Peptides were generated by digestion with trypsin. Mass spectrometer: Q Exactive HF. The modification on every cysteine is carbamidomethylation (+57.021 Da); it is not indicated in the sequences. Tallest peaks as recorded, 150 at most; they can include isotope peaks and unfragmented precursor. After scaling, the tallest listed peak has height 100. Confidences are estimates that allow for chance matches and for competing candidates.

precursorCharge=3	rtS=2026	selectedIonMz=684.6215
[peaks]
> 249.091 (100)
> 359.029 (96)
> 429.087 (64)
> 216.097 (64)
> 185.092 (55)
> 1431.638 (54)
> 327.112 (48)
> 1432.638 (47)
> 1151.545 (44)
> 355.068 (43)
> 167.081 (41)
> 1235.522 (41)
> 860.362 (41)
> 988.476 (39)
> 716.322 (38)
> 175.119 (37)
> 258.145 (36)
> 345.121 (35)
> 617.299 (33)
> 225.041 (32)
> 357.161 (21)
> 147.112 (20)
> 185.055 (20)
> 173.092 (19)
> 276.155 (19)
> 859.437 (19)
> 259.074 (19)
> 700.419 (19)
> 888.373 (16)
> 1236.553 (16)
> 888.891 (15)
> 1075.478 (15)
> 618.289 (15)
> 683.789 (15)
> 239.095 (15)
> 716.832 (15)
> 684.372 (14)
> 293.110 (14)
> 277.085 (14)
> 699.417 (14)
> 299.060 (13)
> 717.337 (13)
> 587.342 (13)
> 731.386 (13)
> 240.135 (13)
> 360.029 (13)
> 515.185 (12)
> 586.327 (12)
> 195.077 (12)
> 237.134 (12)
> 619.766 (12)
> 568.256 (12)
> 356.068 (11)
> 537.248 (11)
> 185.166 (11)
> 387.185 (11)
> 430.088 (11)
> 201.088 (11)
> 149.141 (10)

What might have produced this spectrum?
1. M[+15.9949]EPSCPVCSKYEYEEK (prob. 99%)

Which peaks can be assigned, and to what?
y1 147.112, y2 276.155, y4 568.256, y6 860.362, y7 988.476, y8 1075.478, y9 1235.522, y11 1431.638, y11²⁺ 716.322, y14²⁺ 888.373, b2 277.085, y2-H2O 258.145, y3-H2O 387.185, b2-H2O 259.074, a2 249.091, int PSC-H2O 327.112, int PSC 345.121, y11 M+1 1432.638

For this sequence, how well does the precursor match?
m/z (calc) = 684.6180; error = +5.1 ppm.

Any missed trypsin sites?
1, after K10.